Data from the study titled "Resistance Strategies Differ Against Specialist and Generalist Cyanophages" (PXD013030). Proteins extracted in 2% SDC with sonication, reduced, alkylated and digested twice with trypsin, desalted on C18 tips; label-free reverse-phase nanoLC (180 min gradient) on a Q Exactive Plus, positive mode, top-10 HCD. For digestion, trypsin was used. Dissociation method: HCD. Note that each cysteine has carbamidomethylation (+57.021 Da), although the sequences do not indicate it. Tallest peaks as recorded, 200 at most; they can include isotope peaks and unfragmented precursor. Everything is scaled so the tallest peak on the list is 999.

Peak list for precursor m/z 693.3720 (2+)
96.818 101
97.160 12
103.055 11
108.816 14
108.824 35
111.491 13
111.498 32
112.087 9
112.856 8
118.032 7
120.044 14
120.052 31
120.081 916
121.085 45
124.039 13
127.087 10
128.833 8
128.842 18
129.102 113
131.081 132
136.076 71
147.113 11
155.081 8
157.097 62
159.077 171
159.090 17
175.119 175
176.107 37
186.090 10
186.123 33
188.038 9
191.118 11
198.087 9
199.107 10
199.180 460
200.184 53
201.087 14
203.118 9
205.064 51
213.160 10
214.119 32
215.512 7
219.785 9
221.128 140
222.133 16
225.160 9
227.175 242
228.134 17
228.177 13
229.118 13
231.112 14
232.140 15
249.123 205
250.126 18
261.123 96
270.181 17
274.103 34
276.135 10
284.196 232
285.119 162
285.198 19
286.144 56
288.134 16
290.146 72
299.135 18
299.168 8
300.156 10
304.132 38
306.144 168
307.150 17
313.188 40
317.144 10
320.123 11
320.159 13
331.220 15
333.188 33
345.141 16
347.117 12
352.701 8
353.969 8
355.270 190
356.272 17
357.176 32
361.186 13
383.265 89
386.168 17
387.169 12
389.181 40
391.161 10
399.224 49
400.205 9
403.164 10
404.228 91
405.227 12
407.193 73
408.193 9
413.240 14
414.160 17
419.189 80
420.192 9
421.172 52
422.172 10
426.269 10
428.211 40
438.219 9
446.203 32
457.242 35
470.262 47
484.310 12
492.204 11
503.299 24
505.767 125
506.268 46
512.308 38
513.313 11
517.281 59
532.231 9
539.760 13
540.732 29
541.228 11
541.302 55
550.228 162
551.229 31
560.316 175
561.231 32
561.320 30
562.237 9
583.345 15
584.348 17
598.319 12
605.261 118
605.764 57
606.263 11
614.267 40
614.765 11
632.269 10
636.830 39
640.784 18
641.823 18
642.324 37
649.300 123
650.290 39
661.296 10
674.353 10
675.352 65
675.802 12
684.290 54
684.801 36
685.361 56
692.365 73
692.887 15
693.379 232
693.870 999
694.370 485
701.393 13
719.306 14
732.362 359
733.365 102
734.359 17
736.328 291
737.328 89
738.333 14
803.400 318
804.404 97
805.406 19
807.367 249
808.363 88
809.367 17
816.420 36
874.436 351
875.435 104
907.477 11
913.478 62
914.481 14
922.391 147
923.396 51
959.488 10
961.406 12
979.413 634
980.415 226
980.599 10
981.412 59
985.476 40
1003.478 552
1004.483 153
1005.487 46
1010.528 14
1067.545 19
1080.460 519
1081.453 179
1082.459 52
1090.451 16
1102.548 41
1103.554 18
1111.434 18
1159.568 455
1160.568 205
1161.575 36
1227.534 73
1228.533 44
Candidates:
* LIGVEAAGDGVATGR - 99%
Modifications: none
Formula: C58H100N18O21
Monoisotopic mass: 1384.7310 Da
Error: -1.2 ppm
Matched intensity: 33%
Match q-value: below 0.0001
Order not fixed by the main ion series: G8-D9, G10-V11
Fragment matches: 1003.478 -> y11, 199.180 -> a2, 1159.568 -> y13, 732.362 -> y8, 874.436 -> y10, 803.400 -> y9, 227.175 -> b2, 284.196 -> b3, 1160.568 -> y13 13C, 355.270 -> a4, 560.316 -> y6, 175.119 -> y1, 1004.483 -> y11 13C, 875.435 -> y10 13C, 733.365 -> y8 13C, 804.404 -> y9 13C, 404.228 -> y4, 383.265 -> b4, 200.184 -> a2 13C, 399.224 -> internal IGVE, 1005.487 -> y11 13C2, 1102.548 -> y12, 985.476 -> y11-H2O, 636.830 -> y14^2+, 512.308 -> b5, 1161.575 -> y13 13C2, 333.188 -> y3, 357.176 -> internal GVEA, 561.320 -> y6 13C, 805.406 -> y9 13C2, 285.198 -> b3 13C, 1103.554 -> y12 13C, 356.272 -> a4 13C, 270.181 -> internal IGV, 228.134 -> internal GVA, 232.140 -> y2, 583.345 -> b6, 228.177 -> b2 13C, 405.227 -> y4 13C, 484.310 -> a5, 513.313 -> b5 13C, 300.156 -> internal VEA, 112.087 -> immonium R-NH3